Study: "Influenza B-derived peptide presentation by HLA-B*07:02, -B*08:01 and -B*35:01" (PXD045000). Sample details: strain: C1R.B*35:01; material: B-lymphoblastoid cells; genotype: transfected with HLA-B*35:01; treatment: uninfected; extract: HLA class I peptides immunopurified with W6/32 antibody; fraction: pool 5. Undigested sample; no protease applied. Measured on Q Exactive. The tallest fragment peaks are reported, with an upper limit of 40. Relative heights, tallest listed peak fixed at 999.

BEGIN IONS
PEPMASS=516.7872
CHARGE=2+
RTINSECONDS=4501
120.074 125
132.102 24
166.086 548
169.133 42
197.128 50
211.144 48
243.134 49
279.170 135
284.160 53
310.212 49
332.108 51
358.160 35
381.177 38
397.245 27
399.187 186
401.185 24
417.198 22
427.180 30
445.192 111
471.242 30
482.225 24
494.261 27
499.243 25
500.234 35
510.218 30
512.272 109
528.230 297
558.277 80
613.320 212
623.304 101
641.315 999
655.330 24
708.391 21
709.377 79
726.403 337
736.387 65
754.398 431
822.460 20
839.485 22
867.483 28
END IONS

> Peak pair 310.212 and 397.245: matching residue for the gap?
Gap 87.033: serine (S), residue mass 87.032.

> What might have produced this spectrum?
LPVSDEILF (confidence 99%)

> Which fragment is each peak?
166.086 y1, 279.170 y2, 211.144 b2, 310.212 b3, 397.245 b4, 512.272 b5, 641.315 b6, 754.398 b7, 867.483 b8, 494.261 b5-H2O, 623.304 b6-H2O, 736.387 b7-H2O, 613.320 a6, 726.403 a7, 839.485 a8, 169.133 int(PV-CO), 197.128 int(PV), 243.134 int(EI), 284.160 int(PVS), 332.108 int(SDE), 358.160 int(DEI), 399.187 int(PVSD), 445.192 int(SDEI), 471.242 int(DEIL), 528.230 int(PVSDE)

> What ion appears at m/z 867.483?
The peak at m/z 867.483 comes from b8, that is, the first 8 residues (LPVSDEIL), charge 1+.

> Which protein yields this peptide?
Breast cancer type 2 susceptibility protein (BRCA2, P51587), residues 3038 to 3046.